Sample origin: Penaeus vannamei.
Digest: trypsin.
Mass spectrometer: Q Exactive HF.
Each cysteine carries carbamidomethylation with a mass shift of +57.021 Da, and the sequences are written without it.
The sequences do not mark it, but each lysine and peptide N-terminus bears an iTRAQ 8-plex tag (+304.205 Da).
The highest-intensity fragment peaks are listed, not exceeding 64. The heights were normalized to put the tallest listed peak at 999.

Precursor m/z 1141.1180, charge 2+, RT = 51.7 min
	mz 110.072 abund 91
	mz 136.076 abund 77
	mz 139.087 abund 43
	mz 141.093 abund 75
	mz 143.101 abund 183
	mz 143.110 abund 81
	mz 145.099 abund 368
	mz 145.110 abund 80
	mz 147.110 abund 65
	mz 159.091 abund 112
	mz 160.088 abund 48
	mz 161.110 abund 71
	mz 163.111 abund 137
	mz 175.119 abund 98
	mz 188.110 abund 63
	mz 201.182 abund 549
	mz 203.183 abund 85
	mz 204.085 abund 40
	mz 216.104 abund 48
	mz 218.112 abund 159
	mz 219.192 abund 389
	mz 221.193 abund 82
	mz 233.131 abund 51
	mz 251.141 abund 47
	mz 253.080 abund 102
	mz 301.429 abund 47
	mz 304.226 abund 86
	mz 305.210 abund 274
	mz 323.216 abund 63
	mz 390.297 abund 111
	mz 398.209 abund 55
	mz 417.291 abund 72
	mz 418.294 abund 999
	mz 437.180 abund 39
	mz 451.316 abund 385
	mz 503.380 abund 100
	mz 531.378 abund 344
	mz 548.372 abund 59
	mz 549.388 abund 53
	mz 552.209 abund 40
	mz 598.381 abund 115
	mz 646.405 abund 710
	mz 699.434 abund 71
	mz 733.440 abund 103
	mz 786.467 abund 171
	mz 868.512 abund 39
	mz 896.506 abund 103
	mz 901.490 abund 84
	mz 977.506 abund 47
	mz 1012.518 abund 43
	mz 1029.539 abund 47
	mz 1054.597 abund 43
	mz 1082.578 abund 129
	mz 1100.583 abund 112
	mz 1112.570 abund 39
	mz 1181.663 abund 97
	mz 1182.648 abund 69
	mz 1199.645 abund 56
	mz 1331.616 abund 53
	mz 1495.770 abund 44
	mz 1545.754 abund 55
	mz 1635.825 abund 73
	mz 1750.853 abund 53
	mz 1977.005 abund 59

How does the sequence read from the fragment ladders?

Charge 2+ and m/z 1141.1180 put the neutral mass of the precursor at 2280.221 Da.

y series (read from the C-terminus; start 19.018, water plus a proton):
y1 451.316: +432.298 = K(+304.21)
y2 598.381: +147.065 = F
y3 699.434: +101.053 = T
y4 786.467: +87.033 = S
y5 901.490: +115.023 = D
y6 1029.539: +128.049 = Q
y7 1100.583: +71.044 = A
y8 1199.645: +99.062 = V
y? 1635.825: +436.180 = a gap of unknown composition
y? 1750.853: +115.028 = possibly D
The gap from the last y ion to the whole peptide (MH+) is 530.38, which corresponds to possibly L/I + L/I, after taking off the terminal +304.21

Beginning at a proton (1.007), read the b ions from the N-terminus:
b1 418.294: +417.287 = L/I with the terminal +304.21
b2 531.378: +113.084 = L/I
b3 646.405: +115.027 = possibly D
b4 733.440: +87.035 = S
b5 896.506: +163.066 = Y
b6 1082.578: +186.072 = W
b? 1495.770: +413.192 = a gap of unknown composition

The steps fix LL[115.027]SYWVAQDSTFK, where a mass stands for residues that they leave open. Mass does not tell L from I, so L stands for either.

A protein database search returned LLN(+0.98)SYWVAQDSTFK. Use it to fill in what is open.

N(+0.98) weighs 115.027, for the gap of 115.027.
Calculated mass 2280.225 Da; observed 2280.221 Da.

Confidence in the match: near certain
Peak annotations: 136.076 imm Y, 159.091 imm W, 305.210 whole tag, 390.297 a1, 418.294 b1, 437.180 internal SYW, 451.316 y1, 503.380 a2, 531.378 b2, 552.209 internal N(+0.98)SYW, 598.381 y2, 646.405 b3, 699.434 y3, 733.440 b4, 786.467 y4, 896.506 b5, 901.490 y5, 1012.518 y6-NH3, 1029.539 y6, 1082.578 b6, 1100.583 y7, 1199.645 y8, 1495.770 b10, 1635.825 y11, 1750.853 y12